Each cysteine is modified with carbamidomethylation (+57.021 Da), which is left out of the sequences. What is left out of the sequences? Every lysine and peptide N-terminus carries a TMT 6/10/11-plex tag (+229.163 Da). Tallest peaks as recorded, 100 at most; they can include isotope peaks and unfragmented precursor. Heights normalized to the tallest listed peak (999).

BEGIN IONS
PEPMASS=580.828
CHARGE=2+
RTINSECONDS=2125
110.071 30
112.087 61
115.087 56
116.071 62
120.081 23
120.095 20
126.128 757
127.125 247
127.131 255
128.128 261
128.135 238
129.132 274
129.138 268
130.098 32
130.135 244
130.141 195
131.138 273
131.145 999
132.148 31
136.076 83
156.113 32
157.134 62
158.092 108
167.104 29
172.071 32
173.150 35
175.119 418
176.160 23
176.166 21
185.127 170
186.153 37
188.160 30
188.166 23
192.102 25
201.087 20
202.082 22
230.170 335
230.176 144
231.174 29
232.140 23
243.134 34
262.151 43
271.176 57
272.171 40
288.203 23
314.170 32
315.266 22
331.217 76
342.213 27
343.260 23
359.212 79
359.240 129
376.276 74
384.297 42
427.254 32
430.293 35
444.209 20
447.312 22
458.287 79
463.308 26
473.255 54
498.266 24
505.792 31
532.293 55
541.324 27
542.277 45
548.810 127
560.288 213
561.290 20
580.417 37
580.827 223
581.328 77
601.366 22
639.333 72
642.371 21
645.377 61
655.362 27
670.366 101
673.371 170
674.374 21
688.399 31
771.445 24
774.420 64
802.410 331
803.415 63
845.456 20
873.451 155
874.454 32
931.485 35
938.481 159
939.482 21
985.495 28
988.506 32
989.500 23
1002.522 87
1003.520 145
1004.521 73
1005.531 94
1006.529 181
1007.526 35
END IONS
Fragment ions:
m/z 175.119: y1 +R
m/z 288.203: y2 +I
m/z 359.240: y3 +A
m/z 601.366: y5 +LE
m/z 688.399: y6 +S
m/z 359.212: b1 +E
m/z 473.255: b2 +N
m/z 560.288: b3 +S
m/z 673.371: b4 +L
m/z 802.410: b5 +E
m/z 873.451: b6 +A
m/z 158.092: y1-17
m/z 271.176: y2-17
m/z 342.213: y3-17
m/z 542.277: b3-18
m/z 655.362: b4-18
m/z 331.217: a1
m/z 532.293: a3
m/z 645.377: a4
m/z 774.420: a5
m/z 845.456: a6
m/z 580.827: p^2
m/z 314.170: internal LEA
m/z 427.254: internal LEAI
m/z 444.209: internal NSLE
m/z 112.087: imm. R-17
m/z 230.170: cleaved tag
m/z 126.128: reporter ion
m/z 127.125: reporter ion
m/z 127.131: reporter ion
m/z 128.128: reporter ion
m/z 128.135: reporter ion
m/z 129.132: reporter ion
m/z 129.138: reporter ion
m/z 130.135: reporter ion
m/z 130.141: reporter ion
m/z 131.138: reporter ion
m/z 131.145: reporter ion
m/z 132.148: reporter ion+i
m/z 231.174: cleaved tag+i
m/z 561.290: b3+i
m/z 581.328: p^2+i
m/z 674.374: b4+i
m/z 803.415: b5+i
m/z 874.454: b6+i
Peptide matches:
- ENSLEAIR 0.99
Mods: only the fixed ones
Matched intensity: 71%
Backbone bonds with an ion: 7 of 7
Taxon: Homo sapiens
Observed mass: 1159.641 Da

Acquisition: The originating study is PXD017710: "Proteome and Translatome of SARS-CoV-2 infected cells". Source organism: Homo sapiens. Digestion enzyme: trypsin. Fragmentation by HCD; spectra measured on Q Exactive HF.